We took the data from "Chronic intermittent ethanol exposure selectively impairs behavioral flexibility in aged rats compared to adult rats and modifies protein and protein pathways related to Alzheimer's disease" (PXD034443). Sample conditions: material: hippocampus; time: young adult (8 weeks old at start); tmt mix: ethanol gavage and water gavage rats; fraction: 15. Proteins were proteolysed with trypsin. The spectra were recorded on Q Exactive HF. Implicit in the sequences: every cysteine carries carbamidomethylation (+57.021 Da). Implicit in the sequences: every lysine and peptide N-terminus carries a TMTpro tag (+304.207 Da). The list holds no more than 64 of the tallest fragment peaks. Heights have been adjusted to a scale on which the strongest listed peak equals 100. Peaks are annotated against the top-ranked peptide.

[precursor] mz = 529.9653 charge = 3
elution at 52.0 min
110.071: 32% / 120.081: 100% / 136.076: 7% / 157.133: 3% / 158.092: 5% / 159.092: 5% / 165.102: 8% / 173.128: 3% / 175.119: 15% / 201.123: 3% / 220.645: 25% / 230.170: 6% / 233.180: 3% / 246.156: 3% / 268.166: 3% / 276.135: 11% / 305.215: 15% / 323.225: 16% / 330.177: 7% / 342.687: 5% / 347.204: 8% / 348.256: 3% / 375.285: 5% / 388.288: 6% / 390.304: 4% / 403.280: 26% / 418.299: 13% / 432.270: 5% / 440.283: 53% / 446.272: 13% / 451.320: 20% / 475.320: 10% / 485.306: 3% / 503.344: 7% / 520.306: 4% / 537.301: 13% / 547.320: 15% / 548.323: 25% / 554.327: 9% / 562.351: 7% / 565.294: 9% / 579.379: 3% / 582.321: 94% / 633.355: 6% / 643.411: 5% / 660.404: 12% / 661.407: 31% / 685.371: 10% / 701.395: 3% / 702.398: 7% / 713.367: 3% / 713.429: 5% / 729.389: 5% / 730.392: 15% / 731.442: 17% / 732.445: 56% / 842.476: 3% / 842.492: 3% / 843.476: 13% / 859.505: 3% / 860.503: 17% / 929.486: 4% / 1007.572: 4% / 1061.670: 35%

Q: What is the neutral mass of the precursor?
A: 1586.874 Da, i.e. (m/z − 1.00728) × 3.

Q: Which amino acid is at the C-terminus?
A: Arginine, symbol R.

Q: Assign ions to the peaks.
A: 175.119 y1+ +R; 246.156 y2+ +A; 347.204 y3+ +T; 446.272 y4+ +V; 547.320 y5+ +T; 660.404 y6+ +L; 731.442 y7+ +A; 859.505 y8+ +Q; 582.321 b2+ +YN; 729.389 b3+ +F; 158.092 y1-NH3+; 330.177 y3-NH3+; 165.102 y3-H2O++; 713.429 y7-H2O+; 842.476 y8-NH3+; 565.294 b2-NH3+; 440.283 a1+; 554.327 a2+; 701.395 a3+; 173.128 TV-CO internal; 201.123 TV internal; 276.135 FQ internal; 120.081 imm. F; 136.076 imm. Y; 305.215 tag ion

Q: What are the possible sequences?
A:
  YNFQALTVTAR [secure, 99%]

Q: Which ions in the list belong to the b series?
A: b2 and b3.

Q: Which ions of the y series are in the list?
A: y1, y2, y3, y4, y5, y6, y7 and y8.

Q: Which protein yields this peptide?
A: Contactin associated protein 2 (Cntnap2, A0A8I6GH02), residues 1017 to 1027.

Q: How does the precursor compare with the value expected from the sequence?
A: Referenced to the computed m/z of 529.9653, the error is 0.0 ppm.